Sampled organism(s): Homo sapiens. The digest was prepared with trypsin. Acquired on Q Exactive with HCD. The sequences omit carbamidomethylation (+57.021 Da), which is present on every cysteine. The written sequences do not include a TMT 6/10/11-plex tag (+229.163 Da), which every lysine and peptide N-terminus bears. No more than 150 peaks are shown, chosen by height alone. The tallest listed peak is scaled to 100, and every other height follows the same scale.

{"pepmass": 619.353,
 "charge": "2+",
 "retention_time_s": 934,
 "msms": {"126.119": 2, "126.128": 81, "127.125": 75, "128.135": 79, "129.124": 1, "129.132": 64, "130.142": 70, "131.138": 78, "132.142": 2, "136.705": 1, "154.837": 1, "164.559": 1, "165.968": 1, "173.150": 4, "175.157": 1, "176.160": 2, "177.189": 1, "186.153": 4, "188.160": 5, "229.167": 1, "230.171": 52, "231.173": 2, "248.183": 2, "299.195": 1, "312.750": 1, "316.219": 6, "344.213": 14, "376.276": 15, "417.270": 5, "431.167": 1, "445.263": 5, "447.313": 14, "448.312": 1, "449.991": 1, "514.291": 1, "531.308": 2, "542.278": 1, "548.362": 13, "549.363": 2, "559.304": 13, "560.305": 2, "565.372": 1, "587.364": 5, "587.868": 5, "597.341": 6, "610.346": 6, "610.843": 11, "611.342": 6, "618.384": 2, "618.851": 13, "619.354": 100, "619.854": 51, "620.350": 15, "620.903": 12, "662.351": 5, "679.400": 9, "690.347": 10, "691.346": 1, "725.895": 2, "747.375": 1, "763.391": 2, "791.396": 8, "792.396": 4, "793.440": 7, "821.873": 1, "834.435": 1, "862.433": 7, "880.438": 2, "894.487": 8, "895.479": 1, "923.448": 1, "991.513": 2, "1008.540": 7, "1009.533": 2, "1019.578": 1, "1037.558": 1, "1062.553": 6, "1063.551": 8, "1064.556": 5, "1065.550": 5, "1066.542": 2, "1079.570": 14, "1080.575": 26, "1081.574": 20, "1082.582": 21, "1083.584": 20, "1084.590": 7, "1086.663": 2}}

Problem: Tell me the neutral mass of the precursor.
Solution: 1236.691 Da; that is (m/z − 1.00728) times 2.

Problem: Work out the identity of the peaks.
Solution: 126.119: tag reporter | 126.128: tag reporter | 127.125: tag reporter | 128.135: tag reporter | 129.132: tag reporter | 130.142: tag reporter | 131.138: tag reporter | 132.142: tag reporter iso1 | 230.171: cleaved tag | 231.173: cleaved tag iso1 | 316.219: a1 | 344.213: b1 | 376.276: y1 | 417.270: a2 | 445.263: b2 | 447.313: y2 | 531.308: a3 | 542.278: b3-NH3 | 548.362: y3 | 549.363: y3 iso1 | 559.304: b3 | 560.305: b3 iso1 | 610.346: precursor-H2O^2+ | 610.843: precursor-NH3^2+ | 611.342: precursor-NH3^2+ iso1 | 619.354: precursor^2+ | 619.854: precursor^2+ iso1 | 620.350: precursor^2+ iso2 | 662.351: a4 | 679.400: y4 | 690.347: b4 | 691.346: b4 iso1 | 791.396: b5 | 792.396: b5 iso1 | 793.440: y5 | 834.435: a6 | 862.433: b6 | 894.487: y6

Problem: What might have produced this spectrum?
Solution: NTNMTAK
Match confidence: 99%
Next best: none in contention

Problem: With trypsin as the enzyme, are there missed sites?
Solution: Zero missed sites.

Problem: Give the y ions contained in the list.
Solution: y1, y2, y3, y4, y5 and y6.

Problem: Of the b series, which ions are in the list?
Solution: b1, b2, b3, b4, b5 and b6.

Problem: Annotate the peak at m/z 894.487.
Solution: That's y6 at m/z 894.487, in other words the last 6 residues (TNMTAK), charge 1+.